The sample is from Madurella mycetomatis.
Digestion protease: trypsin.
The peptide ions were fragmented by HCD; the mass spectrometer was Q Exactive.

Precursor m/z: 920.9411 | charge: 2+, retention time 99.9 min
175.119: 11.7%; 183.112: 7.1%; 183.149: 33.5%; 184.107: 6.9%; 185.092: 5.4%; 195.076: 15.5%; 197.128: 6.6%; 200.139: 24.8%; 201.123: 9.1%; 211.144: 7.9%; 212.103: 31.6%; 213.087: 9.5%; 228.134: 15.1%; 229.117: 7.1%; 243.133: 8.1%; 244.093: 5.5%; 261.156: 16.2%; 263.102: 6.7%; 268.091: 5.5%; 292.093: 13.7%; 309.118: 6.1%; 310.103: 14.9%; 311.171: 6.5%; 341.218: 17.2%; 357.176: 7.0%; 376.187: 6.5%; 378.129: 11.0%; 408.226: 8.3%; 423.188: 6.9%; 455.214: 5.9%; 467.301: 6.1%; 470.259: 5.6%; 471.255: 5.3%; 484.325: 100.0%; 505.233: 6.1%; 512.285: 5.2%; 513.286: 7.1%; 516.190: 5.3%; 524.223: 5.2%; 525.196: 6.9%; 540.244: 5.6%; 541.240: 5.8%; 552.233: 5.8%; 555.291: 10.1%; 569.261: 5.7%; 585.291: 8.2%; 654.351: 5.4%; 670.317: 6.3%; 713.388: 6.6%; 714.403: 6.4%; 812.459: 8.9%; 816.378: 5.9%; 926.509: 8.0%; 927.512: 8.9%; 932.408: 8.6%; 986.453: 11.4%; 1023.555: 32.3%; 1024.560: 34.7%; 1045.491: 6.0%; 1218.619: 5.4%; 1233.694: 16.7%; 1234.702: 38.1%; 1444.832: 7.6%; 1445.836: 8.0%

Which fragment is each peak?
261.16 (y2 +NK); 408.23 (y3 +F); 555.29 (y4 +F); 670.32 (y5 +D); 932.41 (y7 +FD); 1045.49 (y8 +L); 212.10 (b2 +NP); 569.26 (b5 +DLE); 195.08 (b2-NH3); 309.12 (b3-H2O); 310.10 (b3-NH3); 423.19 (b4-NH3); 552.23 (b5-NH3); 184.11 (a2)

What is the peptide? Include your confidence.
NPDLENLLFDDFFNK
Chance of being right: 0.99